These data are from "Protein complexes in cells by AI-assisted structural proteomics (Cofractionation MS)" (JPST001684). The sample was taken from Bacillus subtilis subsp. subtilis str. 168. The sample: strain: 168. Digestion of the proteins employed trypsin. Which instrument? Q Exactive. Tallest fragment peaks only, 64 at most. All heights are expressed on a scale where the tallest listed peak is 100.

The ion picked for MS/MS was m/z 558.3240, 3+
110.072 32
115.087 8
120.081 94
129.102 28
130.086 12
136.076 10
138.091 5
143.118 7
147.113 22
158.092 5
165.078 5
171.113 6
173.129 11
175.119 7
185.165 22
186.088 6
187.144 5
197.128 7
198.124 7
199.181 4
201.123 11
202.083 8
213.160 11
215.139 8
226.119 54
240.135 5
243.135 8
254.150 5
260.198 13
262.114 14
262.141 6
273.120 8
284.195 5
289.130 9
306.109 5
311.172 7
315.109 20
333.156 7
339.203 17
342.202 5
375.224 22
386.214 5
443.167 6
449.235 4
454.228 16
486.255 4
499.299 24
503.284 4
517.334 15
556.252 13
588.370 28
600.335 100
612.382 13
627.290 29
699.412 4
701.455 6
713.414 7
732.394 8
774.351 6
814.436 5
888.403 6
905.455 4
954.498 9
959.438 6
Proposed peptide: GRTALLSDGTLAGSILK, secure
Modified residues: none
Calculated monoisotopic mass: 1671.9519 Da
Bond coverage: 12 of 16
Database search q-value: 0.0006
Source protein: N-acetylglucosamine-6-phosphate deacetylase (nagA, O34450)
Position in protein: 304-320
Organism: Bacillus subtilis
Order taken from the database: G1-T3, G9-T10, G13-S14
Annotated peaks: 147.113 [y1] | 260.198 [y2] | 187.144 [y3 2+] | 517.334 [y5] | 588.370 [y6] | 701.455 [y7] | 158.092 [b3 2+] | 386.214 [b4] | 499.299 [b5] | 612.382 [b6] | 699.412 [b7] | 814.436 [b8] | 129.102 [y1-H2O] | 130.086 [y1-NH3] | 954.498 [b10-H2O]